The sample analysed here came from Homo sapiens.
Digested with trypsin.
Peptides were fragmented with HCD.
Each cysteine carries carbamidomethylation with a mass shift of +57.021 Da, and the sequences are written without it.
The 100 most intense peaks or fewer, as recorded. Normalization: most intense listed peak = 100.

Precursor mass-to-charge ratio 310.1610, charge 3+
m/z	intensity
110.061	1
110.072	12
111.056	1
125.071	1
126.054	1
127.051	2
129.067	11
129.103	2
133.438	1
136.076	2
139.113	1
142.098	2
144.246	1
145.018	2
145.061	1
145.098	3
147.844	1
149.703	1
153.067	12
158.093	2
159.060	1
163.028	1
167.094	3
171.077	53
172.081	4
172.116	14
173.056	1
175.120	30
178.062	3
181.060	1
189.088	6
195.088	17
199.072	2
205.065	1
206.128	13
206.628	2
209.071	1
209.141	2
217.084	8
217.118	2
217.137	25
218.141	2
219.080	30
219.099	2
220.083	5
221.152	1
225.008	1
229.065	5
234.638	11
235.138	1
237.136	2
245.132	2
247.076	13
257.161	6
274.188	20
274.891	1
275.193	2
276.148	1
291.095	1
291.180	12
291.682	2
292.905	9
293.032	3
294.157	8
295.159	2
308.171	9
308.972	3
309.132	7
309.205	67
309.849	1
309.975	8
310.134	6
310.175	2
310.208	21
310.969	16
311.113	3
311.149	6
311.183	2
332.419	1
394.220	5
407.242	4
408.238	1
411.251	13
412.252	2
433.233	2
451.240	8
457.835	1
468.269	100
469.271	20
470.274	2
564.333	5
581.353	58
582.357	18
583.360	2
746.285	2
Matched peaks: {"110.072": "imm. H", "158.093": "y1-NH3", "167.094": "GH-CO internal", "175.120": "y1", "189.088": "a2", "195.088": "GH internal", "199.072": "b2-H2O", "206.128": "y3²⁺", "206.628": "y3²⁺ M+1", "209.141": "HV-CO internal", "217.084": "b2", "217.137": "ML-CO internal", "218.141": "ML-CO internal M+1", "219.080": "DM-CO internal", "220.083": "DM-CO internal M+1", "234.638": "y4²⁺", "235.138": "y4²⁺ M+1", "237.136": "HV internal", "245.132": "ML internal", "247.076": "DM internal", "257.161": "y2-NH3", "274.188": "y2", "275.193": "y2 M+1", "291.180": "y5²⁺", "291.682": "y5²⁺ M+1", "294.157": "GHV internal", "295.159": "GHV internal M+1", "308.171": "LGH internal", "394.220": "y3-NH3", "407.242": "LGHV internal", "411.251": "y3", "412.252": "y3 M+1", "451.240": "y4-NH3", "468.269": "y4", "469.271": "y4 M+1", "470.274": "y4 M+2", "581.353": "y5", "582.357": "y5 M+1", "583.360": "y5 M+2"}
Candidate peptides: {"TDMLGHVR": 0.99}
Modifications: none | Formula: C38H65N13O12S | Error: +1.6 ppm | Bond coverage: 6 of 7 | Protein's organism: Homo sapiens | Residues whose order the peaks leave open: T1-D2